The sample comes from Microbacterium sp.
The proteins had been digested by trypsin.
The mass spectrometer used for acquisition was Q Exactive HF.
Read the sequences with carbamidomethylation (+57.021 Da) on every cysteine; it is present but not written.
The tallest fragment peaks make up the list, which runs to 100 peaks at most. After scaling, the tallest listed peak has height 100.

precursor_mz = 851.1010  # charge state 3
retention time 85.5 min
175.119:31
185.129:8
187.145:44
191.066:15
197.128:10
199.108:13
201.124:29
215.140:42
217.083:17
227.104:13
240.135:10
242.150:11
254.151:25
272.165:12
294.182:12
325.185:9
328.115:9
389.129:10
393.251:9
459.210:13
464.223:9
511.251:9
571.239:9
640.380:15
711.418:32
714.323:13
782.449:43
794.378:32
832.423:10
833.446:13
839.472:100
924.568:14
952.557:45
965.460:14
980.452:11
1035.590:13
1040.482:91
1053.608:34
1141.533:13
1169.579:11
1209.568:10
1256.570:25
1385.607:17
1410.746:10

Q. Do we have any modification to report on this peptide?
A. Nope.

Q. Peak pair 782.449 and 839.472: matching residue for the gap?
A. Measured gap 57.023 versus residue mass 57.021: a match to glycine (G).

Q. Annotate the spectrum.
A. [(191.066, "y2"), (714.323, "y6"), (1040.482, "y10"), (1141.533, "y11"), (1256.570, "y12"), (1385.607, "y13"), (640.380, "b6"), (711.418, "b7"), (782.449, "b8"), (839.472, "b9"), (952.557, "b10"), (1053.608, "b11"), (1410.746, "b14"), (1035.590, "b11-H2O"), (924.568, "a10"), (185.129, "int(AI)"), (187.145, "int(IT-CO)"), (197.128, "int(IT-H2O)"), (199.108, "int(TP)"), (201.124, "int(SI)"), (215.140, "int(IT)"), (217.083, "int(DT)"), (242.150, "int(AGI)"), (459.210, "int(TLED)"), (464.223, "int(PAGTH)")]

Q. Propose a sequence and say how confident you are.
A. IRDAIAAAGITLEDTPAGTHWSIDG (0.99)